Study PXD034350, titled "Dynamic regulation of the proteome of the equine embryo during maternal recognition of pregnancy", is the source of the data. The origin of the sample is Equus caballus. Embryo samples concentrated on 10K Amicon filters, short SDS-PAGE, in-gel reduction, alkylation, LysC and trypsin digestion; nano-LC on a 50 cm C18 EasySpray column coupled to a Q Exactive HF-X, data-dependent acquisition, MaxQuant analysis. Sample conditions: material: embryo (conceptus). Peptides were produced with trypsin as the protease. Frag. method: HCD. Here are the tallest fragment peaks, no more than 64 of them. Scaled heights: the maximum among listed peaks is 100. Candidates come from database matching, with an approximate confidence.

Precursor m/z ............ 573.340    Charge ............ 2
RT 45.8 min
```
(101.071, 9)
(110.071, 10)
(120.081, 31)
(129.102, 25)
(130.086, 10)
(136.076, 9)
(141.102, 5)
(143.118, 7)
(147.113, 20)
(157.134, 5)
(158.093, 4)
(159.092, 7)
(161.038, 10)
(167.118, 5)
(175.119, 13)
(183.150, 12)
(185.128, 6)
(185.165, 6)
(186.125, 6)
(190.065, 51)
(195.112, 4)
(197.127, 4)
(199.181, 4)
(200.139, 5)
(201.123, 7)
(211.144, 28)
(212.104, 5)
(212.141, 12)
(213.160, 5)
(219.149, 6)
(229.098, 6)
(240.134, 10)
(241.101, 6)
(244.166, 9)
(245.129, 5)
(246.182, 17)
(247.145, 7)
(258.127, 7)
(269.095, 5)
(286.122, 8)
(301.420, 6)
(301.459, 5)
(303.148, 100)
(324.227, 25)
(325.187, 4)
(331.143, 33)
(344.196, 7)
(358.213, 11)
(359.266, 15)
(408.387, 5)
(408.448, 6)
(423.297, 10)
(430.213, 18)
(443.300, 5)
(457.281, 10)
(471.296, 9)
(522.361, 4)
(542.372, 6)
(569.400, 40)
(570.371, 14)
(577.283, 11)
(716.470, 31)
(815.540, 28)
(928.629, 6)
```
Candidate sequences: {"(cam)-C(cam)LVFPLIVK": "likely, 75%"}
Fragment assignments:
- a2, 303.148
- a1, 190.065
- y5, 569.400
- b2, 331.143
- y6, 716.470
- immonium F, 120.081
- internal PL, 211.144
- y7, 815.540
- internal PLI, 324.227
- y1-H2O, 129.102
- y1, 147.113
- b3, 430.213
- y2, 246.182
- y3, 359.266
- internal PL-CO, 183.150
- internal FPL, 358.213
- b4, 577.283
- internal LVFP, 457.281
- internal PLIV, 423.297
- y1-NH3, 130.086
- internal FPLI, 471.296
- internal VFP, 344.196
- internal VF, 247.145
- y8, 928.629
- internal LV-CO, 185.165
- internal VF-CO, 219.149
- internal FP, 245.129
- internal LV, 213.160